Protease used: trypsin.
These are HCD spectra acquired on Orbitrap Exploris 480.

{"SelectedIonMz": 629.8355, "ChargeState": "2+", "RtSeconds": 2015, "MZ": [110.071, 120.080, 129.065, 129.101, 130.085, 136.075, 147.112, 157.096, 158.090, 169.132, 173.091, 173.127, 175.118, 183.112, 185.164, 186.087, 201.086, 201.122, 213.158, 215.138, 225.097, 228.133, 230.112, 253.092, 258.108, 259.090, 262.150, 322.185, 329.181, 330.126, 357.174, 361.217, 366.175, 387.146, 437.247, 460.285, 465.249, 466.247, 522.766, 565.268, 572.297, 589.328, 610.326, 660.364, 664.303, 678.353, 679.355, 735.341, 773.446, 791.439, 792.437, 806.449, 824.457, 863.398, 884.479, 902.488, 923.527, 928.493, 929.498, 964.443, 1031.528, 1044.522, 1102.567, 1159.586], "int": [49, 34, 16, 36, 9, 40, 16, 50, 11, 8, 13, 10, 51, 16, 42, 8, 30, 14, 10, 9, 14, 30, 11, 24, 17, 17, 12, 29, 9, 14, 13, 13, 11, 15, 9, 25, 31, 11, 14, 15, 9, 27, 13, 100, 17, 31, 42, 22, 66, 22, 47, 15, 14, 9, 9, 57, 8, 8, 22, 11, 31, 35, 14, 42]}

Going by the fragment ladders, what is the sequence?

Precursor neutral mass is 1257.656 Da (m/z 629.8355, charge state 2+).

y series, read from the C-terminus, starting from water plus a proton (19.018):
y1 175.118: +156.100 = R
y2 262.150: +87.032 = S
y3 361.217: +99.067 = V
y4 460.285: +99.068 = V
y5 589.328: +129.043 = E
y6 660.364: +71.036 = A
y7 773.446: +113.082 = L/I
y8 902.488: +129.042 = E
y9 1031.528: +129.040 = E
y10 1102.567: +71.039 = A
y11 1159.586: +57.019 = G
Final y -> MH+: 99.08 = V

The b ladder begins at 1.007 (a proton) and is read from the N-terminus:
b? 157.096: +156.089 = possibly R, or G + V (order not shown)
b? 228.133: +71.037 = A
b? 357.174: +129.041 = E

The matched sequence, VGAEEIAEVVSR, has a theoretical mass of 1257.656 Da. The mass differences alone cannot distinguish L from I.

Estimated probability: 0.99
Fragment ions: 129.065: internal GA, 129.101: a2, 157.096: b2, 158.090: y1-NH3, 173.091: internal AE-CO, 175.118: y1, 201.086: internal AE, 228.133: b3, 258.108: internal GAE, 259.090: internal EE, 262.150: y2, 329.181: a4, 330.126: internal AEE, 357.174: b4, 361.217: y3, 387.146: internal GAEE, 460.285: y4, 572.297: y5-NH3, 589.328: y5, 660.364: y6, 773.446: y7, 884.479: y8-H2O, 902.488: y8, 1031.528: y9, 1102.567: y10, 1159.586: y11